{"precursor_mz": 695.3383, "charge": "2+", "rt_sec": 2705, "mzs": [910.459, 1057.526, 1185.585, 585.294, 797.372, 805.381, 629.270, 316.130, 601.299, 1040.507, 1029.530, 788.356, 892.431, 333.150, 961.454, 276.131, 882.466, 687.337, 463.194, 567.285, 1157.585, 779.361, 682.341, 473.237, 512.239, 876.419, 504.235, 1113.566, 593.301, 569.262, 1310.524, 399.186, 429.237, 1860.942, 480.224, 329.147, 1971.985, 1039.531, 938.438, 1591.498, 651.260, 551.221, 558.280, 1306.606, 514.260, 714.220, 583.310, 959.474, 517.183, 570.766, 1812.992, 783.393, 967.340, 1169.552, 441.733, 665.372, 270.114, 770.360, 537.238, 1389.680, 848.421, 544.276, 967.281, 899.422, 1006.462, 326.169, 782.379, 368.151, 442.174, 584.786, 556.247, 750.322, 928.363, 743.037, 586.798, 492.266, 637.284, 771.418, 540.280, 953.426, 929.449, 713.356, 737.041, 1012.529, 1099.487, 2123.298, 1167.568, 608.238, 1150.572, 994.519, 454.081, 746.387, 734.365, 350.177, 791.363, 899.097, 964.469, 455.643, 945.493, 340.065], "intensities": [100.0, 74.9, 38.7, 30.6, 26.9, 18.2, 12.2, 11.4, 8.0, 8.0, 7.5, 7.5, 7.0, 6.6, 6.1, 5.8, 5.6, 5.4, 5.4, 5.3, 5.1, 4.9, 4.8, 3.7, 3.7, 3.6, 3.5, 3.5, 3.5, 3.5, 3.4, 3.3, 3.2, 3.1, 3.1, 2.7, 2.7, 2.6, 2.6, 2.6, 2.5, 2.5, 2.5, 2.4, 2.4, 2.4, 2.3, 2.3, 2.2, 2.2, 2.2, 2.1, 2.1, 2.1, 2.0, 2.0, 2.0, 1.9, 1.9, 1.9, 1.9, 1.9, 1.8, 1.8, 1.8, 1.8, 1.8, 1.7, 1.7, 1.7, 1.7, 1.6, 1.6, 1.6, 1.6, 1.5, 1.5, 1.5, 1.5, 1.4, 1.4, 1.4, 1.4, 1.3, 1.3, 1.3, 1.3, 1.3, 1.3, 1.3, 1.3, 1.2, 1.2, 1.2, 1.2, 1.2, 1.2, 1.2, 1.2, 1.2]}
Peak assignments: 333.150: y2 | 480.224: y3 | 593.301: y4 | 805.381: y6 | 876.419: y7 | 514.260: b4 | 585.294: b5 | 682.341: b6 | 797.372: b7 | 399.186: b7^2 | 910.459: b8 | 1057.526: b9 | 1185.585: b10 | 316.130: y2-NH3 | 463.194: y3-NH3 | 788.356: y6-NH3 | 567.285: b5-H2O | 779.361: b7-H2O | 892.431: b8-H2O | 1039.531: b9-H2O | 1040.507: b9-NH3 | 1167.568: b10-H2O | 584.786: b10-NH3^2 | 882.466: a8 | 1029.530: a9 | 1157.585: a10 | 1389.680: precursor | 276.131: int FQ | 326.169: int PDL | 329.147: int QEA | 473.237: int PDLF | 504.235: int DLFQ | 601.299: int PDLFQ
Likeliest peptide: KQQEAPDLFQW (99%)
Chemical formula: C64H92N16O19
Monoisotopic mass: 1388.6725 Da
Intensity explained: 74%
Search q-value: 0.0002
Protein: Protein disulfide isomerase CRELD1 (CRELD1, Q96HD1)
Precursor neutral mass: 1388.662 Da

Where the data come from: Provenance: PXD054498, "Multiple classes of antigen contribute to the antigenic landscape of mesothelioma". The sample analysed here came from Homo sapiens. Pleural effusion cells lysed; HLA class I complexes immunoprecipitated with W6/32 on Protein A resin, eluted with 10% acetic acid, filtered through a 5 kDa cutoff; Evosep One Whisper 20 SPD, timsTOF Pro 2 DDA with iRT peptides. The analysis was done without digesting the sample with a protease. Acquisition was done on Bruker Daltonics timsTOF series.